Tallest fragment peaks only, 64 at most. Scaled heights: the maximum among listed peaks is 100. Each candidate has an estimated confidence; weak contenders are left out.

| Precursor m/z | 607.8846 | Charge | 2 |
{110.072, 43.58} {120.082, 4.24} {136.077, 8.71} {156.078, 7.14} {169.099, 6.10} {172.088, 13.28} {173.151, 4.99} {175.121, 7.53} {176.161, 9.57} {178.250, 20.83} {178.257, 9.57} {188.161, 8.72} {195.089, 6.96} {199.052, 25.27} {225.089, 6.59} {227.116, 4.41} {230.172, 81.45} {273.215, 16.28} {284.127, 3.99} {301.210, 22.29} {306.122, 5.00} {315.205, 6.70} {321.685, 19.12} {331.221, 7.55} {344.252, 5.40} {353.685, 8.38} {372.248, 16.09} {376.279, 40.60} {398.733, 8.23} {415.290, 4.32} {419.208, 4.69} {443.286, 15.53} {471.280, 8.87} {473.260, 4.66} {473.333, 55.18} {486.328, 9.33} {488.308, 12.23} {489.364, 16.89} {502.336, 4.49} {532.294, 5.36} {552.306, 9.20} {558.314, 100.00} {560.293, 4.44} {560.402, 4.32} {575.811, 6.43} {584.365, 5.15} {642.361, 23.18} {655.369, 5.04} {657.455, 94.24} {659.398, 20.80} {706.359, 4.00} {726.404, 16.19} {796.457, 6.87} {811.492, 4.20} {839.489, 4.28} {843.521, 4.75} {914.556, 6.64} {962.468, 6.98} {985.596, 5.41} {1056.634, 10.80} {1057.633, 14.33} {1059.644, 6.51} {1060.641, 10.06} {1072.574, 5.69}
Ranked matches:
#1 [TMT6plex]-AAADPAIK[TMT6plex], probability 99%
Modifications: a TMT 6/10/11-plex tag on the N-terminus and a TMT 6/10/11-plex tag on K8
Matched intensity: 49%
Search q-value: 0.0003
Protein match: PEP-utilising protein mobile region (Dhaf_4241, B8FUH8)
Position in protein: 214-221
Species: Desulfitobacterium hafniense
Fragment matches: 230.172 (tag ion), 273.215 (a1), 284.127 (int. ADP), 301.210 (b1), 344.252 (a2), 372.248 (b2), 376.279 (y1), 415.290 (a3), 443.286 (b3), 489.364 (y2), 558.314 (b4), 560.402 (y3), 655.369 (b5), 657.455 (y4), 726.404 (b6), 811.492 (a7), 839.489 (b7), 843.521 (y6), 914.556 (y7)

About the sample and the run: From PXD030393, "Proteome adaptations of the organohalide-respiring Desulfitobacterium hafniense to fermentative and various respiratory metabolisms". The material is from Desulfitobacterium hafniense DCB-2. Experimental condition: strain: DCB-2; material: cells; extract: OFF-Gel peptide fraction; fraction: 05. Digest: trypsin. Data were collected with HCD fragmentation on Orbitrap Fusion Lumos.